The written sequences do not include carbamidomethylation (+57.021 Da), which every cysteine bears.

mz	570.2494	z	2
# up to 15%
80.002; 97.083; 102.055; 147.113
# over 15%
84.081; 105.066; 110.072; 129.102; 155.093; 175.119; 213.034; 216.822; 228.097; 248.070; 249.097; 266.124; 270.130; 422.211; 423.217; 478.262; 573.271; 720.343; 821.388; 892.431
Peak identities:
175.119 y1 +R
573.271 y5
720.343 y6 +F
821.388 y7 +T
892.431 y8 +A
248.070 b2 +SC
110.072 immonium H
Best hit: SCATFSSSHR
How sure: very high
Lower-ranked matches: none found
Calculated mass: 1138.4826 Da
Precursor mass error: +1.5 ppm
Intensity explained: 41%
Bonds covered: 5 of 9
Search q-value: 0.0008
Protein match: Protein transport protein Sec31A (SEC31A, O94979)
Position in protein: 59-68
Taxon: Homo sapiens
Order not fixed by the main ion series: S1-C2, S6-H9

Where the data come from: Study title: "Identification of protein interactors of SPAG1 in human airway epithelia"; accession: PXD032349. Source species: Homo sapiens. SPAG1 immunoprecipitates were run briefly into SDS-PAGE, reduced, alkylated and digested with trypsin in gel, then desalted on C18. They were analysed by nanoLC (C18, 120 min) on a Q Exactive HF with data-dependent top-15 HCD. Digestion protease: trypsin. Instrument = Q Exactive HF; fragmentation = HCD.